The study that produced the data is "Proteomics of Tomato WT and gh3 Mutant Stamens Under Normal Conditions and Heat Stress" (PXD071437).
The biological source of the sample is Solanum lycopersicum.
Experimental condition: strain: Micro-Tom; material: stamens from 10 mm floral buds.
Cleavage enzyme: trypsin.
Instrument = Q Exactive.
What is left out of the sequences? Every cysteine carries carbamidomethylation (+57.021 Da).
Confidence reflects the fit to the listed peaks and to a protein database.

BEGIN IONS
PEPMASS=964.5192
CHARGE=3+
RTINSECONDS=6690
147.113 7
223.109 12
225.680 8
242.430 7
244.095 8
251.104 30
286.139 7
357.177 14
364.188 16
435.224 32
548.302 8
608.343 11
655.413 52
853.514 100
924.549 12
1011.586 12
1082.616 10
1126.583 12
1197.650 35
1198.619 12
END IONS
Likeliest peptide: SYIALSSYQLVINEIDASAPTPLQAVK
ID confidence: 0.90
Precursor error: +1.0 ppm
Matched intensity: 92%
Protein's organism: Solanum lycopersicum
Order taken from the database: S1-Y2, S6-L10, V11-I15, P20-T21, P22-V26
What each peak is:
  147.113 y(1)
  655.413 y(6)
  853.514 y(8)
  924.549 y(9)
  1011.586 y(10)
  1082.616 y(11)
  1197.650 y(12)
  251.104 b(2)
  364.188 b(3)
  435.224 b(4)
  548.302 b(5)
  1126.583 b(10)
  223.109 a(2)
  244.095 internal NE
  357.177 internal INE
  608.343 internal PTPLQA